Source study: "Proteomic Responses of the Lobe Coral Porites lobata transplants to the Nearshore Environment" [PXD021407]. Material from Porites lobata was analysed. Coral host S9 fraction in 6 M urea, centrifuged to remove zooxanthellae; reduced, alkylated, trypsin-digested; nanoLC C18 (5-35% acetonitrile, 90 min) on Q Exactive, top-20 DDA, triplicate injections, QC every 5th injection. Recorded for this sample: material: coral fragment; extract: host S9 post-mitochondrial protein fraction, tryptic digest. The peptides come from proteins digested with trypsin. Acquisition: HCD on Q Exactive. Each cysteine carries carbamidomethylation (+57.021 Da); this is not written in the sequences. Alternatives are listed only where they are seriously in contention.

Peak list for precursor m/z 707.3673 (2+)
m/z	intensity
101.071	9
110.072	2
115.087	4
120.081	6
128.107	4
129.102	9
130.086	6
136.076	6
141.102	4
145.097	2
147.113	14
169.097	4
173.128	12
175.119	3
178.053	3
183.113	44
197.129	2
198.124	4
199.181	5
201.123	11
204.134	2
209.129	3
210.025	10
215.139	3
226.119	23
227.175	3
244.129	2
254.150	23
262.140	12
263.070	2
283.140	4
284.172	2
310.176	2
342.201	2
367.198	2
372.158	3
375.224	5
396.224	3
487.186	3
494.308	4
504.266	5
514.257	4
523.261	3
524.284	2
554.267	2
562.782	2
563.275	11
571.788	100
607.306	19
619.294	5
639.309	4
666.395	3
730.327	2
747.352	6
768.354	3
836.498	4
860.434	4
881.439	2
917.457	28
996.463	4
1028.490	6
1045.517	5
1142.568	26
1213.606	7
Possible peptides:
#1 VTAPQGLQDEIDK | 99%
Theoretical neutral mass: 1412.7147 Da; Error: +3.8 ppm; Share of listed intensity explained: 81%; Protein's organism: Porites lobata; Measured neutral mass: 1412.720 Da
Fragment annotation:
101.071	9	immonium Q
110.072	2	?
115.087	4	?
120.081	6	?
128.107	4	?
129.102	9	y1-H2O
130.086	6	y1-NH3
136.076	6	?
141.102	4	int(AP-CO)
145.097	2	?
147.113	14	y1
169.097	4	int(AP)
173.128	12	a2
175.119	3	?
178.053	3	?
183.113	44	b2-H2O
197.129	2	?
198.124	4	int(PQ-CO)
199.181	5	?
201.123	11	b2
204.134	2	?
209.129	3	?
210.025	10	?
215.139	3	?
226.119	23	int(PQ)
227.175	3	?
244.129	2	y2-H2O
254.150	23	b3-H2O
262.140	12	y2
263.070	2	?
283.140	4	int(PQG)
284.172	2	?
310.176	2	?
342.201	2	?
367.198	2	?
372.158	3	?
375.224	5	y3
396.224	3	int(PQGL)
487.186	3	?
494.308	4	?
504.266	5	y4
514.257	4	y9-H2O++
523.261	3	y9++
524.284	2	int(PQGLQ)
554.267	2	?
562.782	2	y10-H2O++
563.275	11	y10-NH3++
571.788	100	y10++
607.306	19	y11++
619.294	5	y5
639.309	4	int(PQGLQD)
666.395	3	?
730.327	2	y6-NH3
747.352	6	y6
768.354	3	?
836.498	4	?
860.434	4	y7
881.439	2	?
917.457	28	y8
996.463	4	?
1028.490	6	y9-NH3
1045.517	5	y9
1142.568	26	y10
1213.606	7	y11